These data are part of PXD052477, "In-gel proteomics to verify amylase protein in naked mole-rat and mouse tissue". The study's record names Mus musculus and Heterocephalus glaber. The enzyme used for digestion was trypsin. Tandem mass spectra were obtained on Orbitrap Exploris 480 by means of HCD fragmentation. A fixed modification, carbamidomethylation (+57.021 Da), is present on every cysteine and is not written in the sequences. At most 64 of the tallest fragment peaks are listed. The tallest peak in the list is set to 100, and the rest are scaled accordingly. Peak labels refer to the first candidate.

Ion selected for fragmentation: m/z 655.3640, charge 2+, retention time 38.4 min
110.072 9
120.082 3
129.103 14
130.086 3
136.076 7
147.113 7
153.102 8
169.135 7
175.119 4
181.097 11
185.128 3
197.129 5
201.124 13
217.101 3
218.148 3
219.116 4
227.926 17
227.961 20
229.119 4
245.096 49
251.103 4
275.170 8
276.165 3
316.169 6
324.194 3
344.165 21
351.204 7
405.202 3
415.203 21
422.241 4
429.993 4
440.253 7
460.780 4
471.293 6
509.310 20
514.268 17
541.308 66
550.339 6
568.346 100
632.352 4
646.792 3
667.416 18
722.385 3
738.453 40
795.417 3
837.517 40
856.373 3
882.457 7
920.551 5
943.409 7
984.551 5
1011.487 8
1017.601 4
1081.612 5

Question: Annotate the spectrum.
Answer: 129.10: y1-H2O, 130.09: y1-NH3, 147.11: y1, 169.14: internal VP-CO, 197.13: internal VP, 201.12: a2, 217.10: internal PM[+15.9949]-CO, 218.15: y2, 229.12: b2, 245.10: internal PM[+15.9949], 275.17: y3, 276.17: y6-NH3++, 344.17: internal VPM[+15.9949], 351.20: internal PPVG, 415.20: internal PM[+15.9949]VA, 422.24: internal PPVGA, 471.29: y5, 509.31: y11-CH4SO++, 514.27: internal PM[+15.9949]VAV, 541.31: y11++, 568.35: y6, 667.42: y7, 738.45: y8, 837.52: y9, 920.55: y10-CH4SO, 984.55: y10, 1081.61: y11

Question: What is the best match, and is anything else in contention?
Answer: EVPM[+15.9949]VAVPPVGAK, firm

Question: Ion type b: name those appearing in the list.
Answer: b2.

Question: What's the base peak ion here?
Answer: For m/z 568.346, the assignment is y6: the last 6 residues (PPVGAK), charge 1+.

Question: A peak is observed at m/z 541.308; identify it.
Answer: At m/z 541.308: y11++, corresponding to the last 11 residues (PMVAVPPVGAK), charge 2+.

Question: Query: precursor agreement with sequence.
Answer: Calculated m/z: 655.3629; error: +1.7 ppm.